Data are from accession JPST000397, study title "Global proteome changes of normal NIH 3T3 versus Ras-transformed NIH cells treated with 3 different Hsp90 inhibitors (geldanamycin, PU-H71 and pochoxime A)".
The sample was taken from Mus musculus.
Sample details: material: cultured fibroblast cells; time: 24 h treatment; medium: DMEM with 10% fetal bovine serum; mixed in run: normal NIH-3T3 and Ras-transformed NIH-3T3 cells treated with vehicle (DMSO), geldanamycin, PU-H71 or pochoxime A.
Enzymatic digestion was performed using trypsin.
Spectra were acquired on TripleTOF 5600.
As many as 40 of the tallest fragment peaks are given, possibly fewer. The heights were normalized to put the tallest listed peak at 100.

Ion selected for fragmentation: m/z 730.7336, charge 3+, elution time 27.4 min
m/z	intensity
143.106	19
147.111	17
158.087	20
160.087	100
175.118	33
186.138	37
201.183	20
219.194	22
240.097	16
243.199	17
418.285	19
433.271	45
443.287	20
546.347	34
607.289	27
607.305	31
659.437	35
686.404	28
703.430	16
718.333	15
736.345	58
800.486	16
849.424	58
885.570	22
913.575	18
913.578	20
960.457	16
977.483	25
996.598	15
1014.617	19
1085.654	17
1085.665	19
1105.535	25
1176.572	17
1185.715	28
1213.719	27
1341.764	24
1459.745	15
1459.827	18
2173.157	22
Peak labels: 175.12 [y1], 418.29 [b1], 607.31 [y5], 686.40 [b3-17], 703.43 [b3], 718.33 [y6-18], 736.35 [y6], 800.49 [b4], 849.42 [y7], 885.57 [a5], 913.58 [b5], 960.46 [y8-17], 977.48 [y8], 996.60 [b6-18], 1014.62 [b6], 1085.67 [b7], 1105.54 [y9], 1176.57 [y10], 1185.72 [a8], 1213.72 [b8], 1341.76 [b9]
Rank 1: [+304.2054]-IREPLTAQQLETTTER (0.99)
Mods: an iTRAQ 8-plex tag on the N-terminus
Precursor error: -7.7 ppm
Matched intensity: 51%
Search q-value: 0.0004
From protein: Coiled-coil and C2 domain-containing protein 1A (Cc2d1a, Q8K1A6)
Position in protein: 783-798
Protein's organism: Mus musculus
Residues the ladder does not order: R2-E3, T12-E15